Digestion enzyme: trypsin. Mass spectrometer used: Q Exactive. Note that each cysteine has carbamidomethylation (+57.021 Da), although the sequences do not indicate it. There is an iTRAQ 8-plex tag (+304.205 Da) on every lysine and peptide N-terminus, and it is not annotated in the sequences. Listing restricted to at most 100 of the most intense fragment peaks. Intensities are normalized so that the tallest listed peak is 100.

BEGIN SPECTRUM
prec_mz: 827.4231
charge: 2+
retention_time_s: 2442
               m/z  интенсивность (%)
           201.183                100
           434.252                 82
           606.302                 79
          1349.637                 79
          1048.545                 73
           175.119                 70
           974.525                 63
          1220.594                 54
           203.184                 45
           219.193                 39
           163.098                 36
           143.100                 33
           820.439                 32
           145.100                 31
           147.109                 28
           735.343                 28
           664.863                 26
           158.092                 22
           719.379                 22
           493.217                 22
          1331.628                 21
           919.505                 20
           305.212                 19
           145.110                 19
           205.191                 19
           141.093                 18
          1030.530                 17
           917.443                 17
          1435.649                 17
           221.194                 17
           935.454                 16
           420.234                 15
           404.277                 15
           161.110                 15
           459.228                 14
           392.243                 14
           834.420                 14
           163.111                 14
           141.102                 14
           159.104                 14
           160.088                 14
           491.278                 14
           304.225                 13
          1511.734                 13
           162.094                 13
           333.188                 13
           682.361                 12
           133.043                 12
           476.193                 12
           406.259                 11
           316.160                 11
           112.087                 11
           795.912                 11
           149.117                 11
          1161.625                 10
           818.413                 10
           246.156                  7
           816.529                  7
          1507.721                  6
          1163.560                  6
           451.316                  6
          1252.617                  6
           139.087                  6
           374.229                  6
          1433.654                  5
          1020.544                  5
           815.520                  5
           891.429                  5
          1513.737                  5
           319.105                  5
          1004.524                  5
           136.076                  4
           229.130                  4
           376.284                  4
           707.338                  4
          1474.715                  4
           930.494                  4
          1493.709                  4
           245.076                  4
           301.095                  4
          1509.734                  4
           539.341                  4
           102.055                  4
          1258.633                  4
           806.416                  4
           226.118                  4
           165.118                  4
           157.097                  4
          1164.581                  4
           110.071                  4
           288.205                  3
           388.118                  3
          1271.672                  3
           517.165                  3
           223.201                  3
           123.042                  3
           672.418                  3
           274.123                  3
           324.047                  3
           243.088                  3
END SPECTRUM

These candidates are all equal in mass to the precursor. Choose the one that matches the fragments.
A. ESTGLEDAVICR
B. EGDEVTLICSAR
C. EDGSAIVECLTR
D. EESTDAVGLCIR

Select B (EGDEVTLICSAR).

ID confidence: 0.99
Fragment annotation: 175.12 [y1], 246.16 [y2], 333.19 [y3], 493.22 [y4], 719.38 [y6], 820.44 [y7], 919.51 [y8], 1163.56 [y10], 1220.59 [y11], 434.25 [b1], 491.28 [b2], 606.30 [b3], 735.34 [b4], 834.42 [b5], 935.45 [b6], 1048.55 [b7], 1161.63 [b8], 158.09 [y1-NH3], 229.13 [y2-NH3], 316.16 [y3-NH3], 476.19 [y4-NH3], 917.44 [b6-H2O], 1030.53 [b7-H2O], 406.26 [a1], 806.42 [a5], 1020.54 [a7], 818.41 [prec-H2O(2+)], 301.10 [CSA-H2O internal], 319.11 [CSA internal], 102.06 [imm(E)], 112.09 [imm(R-NH3)], 133.04 [imm(C(cam))], 305.21 [cleaved tag]